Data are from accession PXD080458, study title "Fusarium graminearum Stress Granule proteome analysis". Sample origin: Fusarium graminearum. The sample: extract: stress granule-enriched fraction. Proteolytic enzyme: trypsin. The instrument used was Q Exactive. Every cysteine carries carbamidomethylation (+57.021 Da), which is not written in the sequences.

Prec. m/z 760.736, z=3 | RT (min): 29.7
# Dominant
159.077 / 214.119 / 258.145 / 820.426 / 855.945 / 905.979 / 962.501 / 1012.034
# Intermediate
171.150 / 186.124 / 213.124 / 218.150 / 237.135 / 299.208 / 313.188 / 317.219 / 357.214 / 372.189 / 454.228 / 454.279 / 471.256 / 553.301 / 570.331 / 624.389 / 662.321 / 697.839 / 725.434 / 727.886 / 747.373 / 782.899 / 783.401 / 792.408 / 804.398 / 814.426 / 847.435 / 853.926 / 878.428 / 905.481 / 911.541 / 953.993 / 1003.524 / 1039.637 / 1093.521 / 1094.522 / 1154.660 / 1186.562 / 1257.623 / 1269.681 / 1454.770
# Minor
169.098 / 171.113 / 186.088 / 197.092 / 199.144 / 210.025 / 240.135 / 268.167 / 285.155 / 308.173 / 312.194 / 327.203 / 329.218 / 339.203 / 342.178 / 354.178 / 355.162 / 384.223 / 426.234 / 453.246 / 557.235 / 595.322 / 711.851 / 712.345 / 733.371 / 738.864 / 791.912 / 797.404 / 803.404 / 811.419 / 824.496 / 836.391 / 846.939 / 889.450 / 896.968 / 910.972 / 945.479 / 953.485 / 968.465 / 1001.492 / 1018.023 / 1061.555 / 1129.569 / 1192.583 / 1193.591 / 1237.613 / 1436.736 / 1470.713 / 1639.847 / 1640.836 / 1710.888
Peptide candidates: {"SAVVNVAGQGQDDKSVTGIHVAK": "99%"}
PTMs: none
Chemical formula: C96H162N30O34
Share of listed intensity explained: 75%
Source protein: Altered inheritance of mitochondria protein 24, mitochondrial (FUG_LOCUS356327, A0A2H3G1E1)
Taxon: Gibberella zeae
Observed mass: 2279.186 Da
Residues whose order the peaks leave open: S1-A2, G10-Q11, G18-I19, A22-K23
Annotation: 258.15 [b3], 855.95 [y17++], 214.12 [int VN], 820.43 [y16++], 962.50 [y19++], 159.08 [b2], 1012.03 [y20++], 905.98 [y18++ 13C], 313.19 [int VVN], 905.48 [y18++], 454.28 [y4], 725.43 [y7], 317.22 [y3], 911.54 [y9], 783.40 [y15-NH3++], 186.12 [int VN-CO], 727.89 [y14++], 1454.77 [y14], 953.99 [y19-NH3++], 454.23 [b5-NH3], 782.90 [y15-H2O++], 847.44 [y17-NH3++], 171.15 [int VV-CO], 1269.68 [y12], 471.26 [b5], 570.33 [b6], 624.39 [y6], 357.21 [b4], 1039.64 [y10], 218.15 [y2], 792.41 [y15++ 13C], 237.14 [int HV], 299.21 [y3-H2O], 1003.52 [y20-NH3++], 1154.66 [y11], 553.30 [b6-NH3], 329.22 [a4], 285.16 [int NVA], 846.94 [y17-H2O++], 953.49 [y19-H2O++], 1639.85 [y16], 896.97 [y18-NH3++], 199.14 [int VV], 824.50 [y8], 791.91 [y15++], 186.09 [int GQ], 240.14 [b3-H2O], 811.42 [y16-H2O++], 339.20 [b4-H2O], 1710.89 [y17], 384.22 [int AVVN], 453.25 [b5-H2O], 308.17 [int GIH], 1436.74 [y14-H2O], 1061.56 [y21++], 171.11 [int AV], 342.18 [int NVAG]